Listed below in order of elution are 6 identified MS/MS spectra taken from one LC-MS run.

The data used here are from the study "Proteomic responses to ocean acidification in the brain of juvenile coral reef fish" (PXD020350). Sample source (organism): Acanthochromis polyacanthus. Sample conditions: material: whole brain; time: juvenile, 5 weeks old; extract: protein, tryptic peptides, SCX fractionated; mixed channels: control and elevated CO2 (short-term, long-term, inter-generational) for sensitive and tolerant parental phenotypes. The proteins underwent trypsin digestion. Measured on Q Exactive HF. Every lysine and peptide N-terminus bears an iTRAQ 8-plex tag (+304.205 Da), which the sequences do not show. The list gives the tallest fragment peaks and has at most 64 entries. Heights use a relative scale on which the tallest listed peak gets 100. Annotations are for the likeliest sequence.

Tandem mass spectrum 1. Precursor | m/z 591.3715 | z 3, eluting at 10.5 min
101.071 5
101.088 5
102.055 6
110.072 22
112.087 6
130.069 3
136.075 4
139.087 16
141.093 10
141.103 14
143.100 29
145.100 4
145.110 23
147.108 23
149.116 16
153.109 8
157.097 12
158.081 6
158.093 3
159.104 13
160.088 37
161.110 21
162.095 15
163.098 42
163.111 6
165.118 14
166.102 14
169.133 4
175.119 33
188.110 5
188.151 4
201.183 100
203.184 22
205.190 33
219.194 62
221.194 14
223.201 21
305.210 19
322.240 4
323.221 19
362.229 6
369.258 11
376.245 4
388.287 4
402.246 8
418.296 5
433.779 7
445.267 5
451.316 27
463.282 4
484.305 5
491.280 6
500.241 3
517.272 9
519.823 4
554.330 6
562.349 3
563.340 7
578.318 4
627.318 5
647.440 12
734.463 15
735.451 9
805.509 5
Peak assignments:
| m/z | ion |
|---|---|
| 451.316 | y1 +K |
| 647.440 | y3 +PV |
| 734.463 | y4 +S |
| 805.509 | y5 +A |
| 369.258 | b1(2+) +K |
| 433.779 | b2(2+) +E |
| 484.305 | b3(2+) +T |
| 519.823 | b4(2+) +A |
| 563.340 | b5(2+) +S |
| 445.267 | y6-17(2+) |
| 554.330 | b5-18(2+) |
| 102.055 | Imm-E |
| 305.210 | intact tag |
Top candidate: KETASPVK (prob. 90%)
Intensity explained: 14%
Cleavages seen: 6 of 7

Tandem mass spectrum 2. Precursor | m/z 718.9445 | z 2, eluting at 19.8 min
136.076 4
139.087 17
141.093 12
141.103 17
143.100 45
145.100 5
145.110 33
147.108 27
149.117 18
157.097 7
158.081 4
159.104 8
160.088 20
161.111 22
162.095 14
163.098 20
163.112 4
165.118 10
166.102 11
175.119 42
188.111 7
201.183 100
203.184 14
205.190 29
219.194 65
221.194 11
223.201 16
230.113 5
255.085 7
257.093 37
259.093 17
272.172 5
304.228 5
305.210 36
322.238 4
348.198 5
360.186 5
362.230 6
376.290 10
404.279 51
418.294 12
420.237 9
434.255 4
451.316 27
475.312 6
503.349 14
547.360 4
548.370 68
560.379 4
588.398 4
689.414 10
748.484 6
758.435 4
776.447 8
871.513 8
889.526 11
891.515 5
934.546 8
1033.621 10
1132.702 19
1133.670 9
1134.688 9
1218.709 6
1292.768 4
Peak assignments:
| m/z | ion |
|---|---|
| 451.316 | y1 +K |
| 548.370 | y2 +P |
| 748.484 | y4 +SL |
| 934.546 | y6 +GE |
| 1033.621 | y7 +V |
| 404.279 | b1 +V |
| 503.349 | b2 +V |
| 560.379 | b3 +G |
| 689.414 | b4 +E |
| 776.447 | b5 +S |
| 889.526 | b6 +L |
| 758.435 | b5-18 |
| 871.513 | b6-18 |
| 376.290 | a1 |
| 305.210 | intact tag |
Top candidate: VVGESLPK (prob. 90%)
Intensity explained: 26%
Cleavages seen: 7 of 7
Species: Acanthochromis polyacanthus

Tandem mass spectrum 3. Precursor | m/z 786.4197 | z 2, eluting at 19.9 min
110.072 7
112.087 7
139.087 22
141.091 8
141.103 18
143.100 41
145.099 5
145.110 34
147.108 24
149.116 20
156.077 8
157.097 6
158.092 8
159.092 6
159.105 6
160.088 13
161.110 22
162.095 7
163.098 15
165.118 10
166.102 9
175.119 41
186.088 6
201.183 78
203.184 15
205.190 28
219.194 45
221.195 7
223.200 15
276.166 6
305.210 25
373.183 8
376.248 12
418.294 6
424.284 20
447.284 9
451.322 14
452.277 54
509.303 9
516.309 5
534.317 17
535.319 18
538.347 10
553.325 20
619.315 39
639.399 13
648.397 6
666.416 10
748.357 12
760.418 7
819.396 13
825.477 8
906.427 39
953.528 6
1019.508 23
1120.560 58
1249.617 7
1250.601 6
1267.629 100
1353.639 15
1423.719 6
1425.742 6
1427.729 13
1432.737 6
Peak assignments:
| m/z | ion |
|---|---|
| 175.119 | y1 +R |
| 276.166 | y2 +T |
| 619.315 | y6 |
| 748.357 | y7 +E |
| 819.396 | y8 +A |
| 906.427 | y9 +S |
| 1019.508 | y10 +I |
| 1120.560 | y11 +T |
| 452.277 | b1 +F |
| 553.325 | b2 +T |
| 666.416 | b3 +I |
| 953.528 | b6 +SAE |
| 158.092 | y1-17 |
| 373.183 | y3-17 |
| 535.319 | b2-18 |
| 648.397 | b3-18 |
| 424.284 | a1 |
| 112.087 | Imm-R-17 |
| 305.210 | intact tag |
Top candidate: FTISAEGTANTR (prob. 99%)
Intensity explained: 36%
Cleavages seen: 8 of 11

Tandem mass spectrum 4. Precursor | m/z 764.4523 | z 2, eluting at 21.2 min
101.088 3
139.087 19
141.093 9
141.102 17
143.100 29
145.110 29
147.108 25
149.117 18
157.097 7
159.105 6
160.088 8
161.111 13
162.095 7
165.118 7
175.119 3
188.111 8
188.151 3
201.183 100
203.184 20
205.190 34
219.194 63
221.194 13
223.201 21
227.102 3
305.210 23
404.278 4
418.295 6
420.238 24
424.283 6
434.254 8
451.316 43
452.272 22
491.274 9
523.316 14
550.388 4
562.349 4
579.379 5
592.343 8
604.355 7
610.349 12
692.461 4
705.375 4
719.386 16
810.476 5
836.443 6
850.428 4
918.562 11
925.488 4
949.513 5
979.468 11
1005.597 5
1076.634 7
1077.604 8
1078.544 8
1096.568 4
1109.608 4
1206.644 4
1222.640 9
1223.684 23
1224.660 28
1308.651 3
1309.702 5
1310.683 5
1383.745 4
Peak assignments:
| m/z | ion |
|---|---|
| 451.316 | y1 +K |
| 579.379 | y2 +Q |
| 692.461 | y3 +L |
| 918.562 | y5 +PE |
| 1005.597 | y6 +S |
| 1076.634 | y7 +A |
| 523.316 | b2 +FA |
| 610.349 | b3 +S |
| 836.443 | b5 +PE |
| 949.513 | b6 +L |
| 1077.604 | b7 +Q |
| 562.349 | y2-17 |
| 592.343 | b3-18 |
| 424.283 | a1 |
| 305.210 | intact tag |
Top candidate: FASPELQK (prob. 99%)
Intensity explained: 19%
Cleavages seen: 6 of 7
Species: Acanthochromis polyacanthus
Further peaks fit a co-eluting peptide: DALDMEVK [z=2] - b2 491.274, y2 550.388, b4 719.386, b5 850.428, b6 979.468, b7 1078.544

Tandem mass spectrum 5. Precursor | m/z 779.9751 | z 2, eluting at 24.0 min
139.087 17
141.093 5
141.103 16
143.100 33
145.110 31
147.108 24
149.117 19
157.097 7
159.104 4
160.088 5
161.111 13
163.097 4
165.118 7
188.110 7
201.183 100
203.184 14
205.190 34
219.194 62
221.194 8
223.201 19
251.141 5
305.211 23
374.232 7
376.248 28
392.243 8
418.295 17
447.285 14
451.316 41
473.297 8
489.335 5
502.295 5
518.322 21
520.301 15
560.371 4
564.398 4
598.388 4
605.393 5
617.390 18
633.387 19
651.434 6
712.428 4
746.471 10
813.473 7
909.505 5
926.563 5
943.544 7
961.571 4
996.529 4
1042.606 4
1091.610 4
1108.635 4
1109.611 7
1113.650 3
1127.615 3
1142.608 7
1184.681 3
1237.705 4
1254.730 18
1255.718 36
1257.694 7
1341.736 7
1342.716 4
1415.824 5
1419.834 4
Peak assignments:
| m/z | ion |
|---|---|
| 451.316 | y1 +K |
| 598.388 | y2 +F |
| 712.428 | y3 +N |
| 813.473 | y4 +T |
| 926.563 | y5 +I |
| 392.243 | b1 +S |
| 520.301 | b2 +Q |
| 633.387 | b3 +I |
| 746.471 | b4 +I |
| 961.571 | b6 +TN |
| 1108.635 | b7 +F |
| 502.295 | b2-18 |
| 943.544 | b6-18 |
| 1091.610 | b7-17 |
| 605.393 | a3 |
| 305.211 | intact tag |
Top candidate: SQIITNFK (prob. 99%)
Intensity explained: 19%
Cleavages seen: 7 of 7

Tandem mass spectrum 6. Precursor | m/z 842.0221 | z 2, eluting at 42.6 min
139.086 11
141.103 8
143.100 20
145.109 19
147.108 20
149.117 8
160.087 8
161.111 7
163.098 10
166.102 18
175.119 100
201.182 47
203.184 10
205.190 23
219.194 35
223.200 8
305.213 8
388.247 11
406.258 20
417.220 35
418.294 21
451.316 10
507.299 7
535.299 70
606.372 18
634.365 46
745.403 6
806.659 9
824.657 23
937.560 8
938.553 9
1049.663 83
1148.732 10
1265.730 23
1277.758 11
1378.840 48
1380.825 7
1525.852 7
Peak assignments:
| m/z | ion |
|---|---|
| 175.119 | y1 +R |
| 1049.663 | y9 |
| 1148.732 | y10 +V |
| 406.258 | b1 +T |
| 535.299 | b2 +E |
| 634.365 | b3 +V |
| 507.299 | a2 |
| 606.372 | a3 |
| 305.213 | intact tag |
Top candidate: TEVPPLLLILDR (prob. 90%)
Intensity explained: 43%
Cleavages seen: 4 of 11
Species: Acanthochromis polyacanthus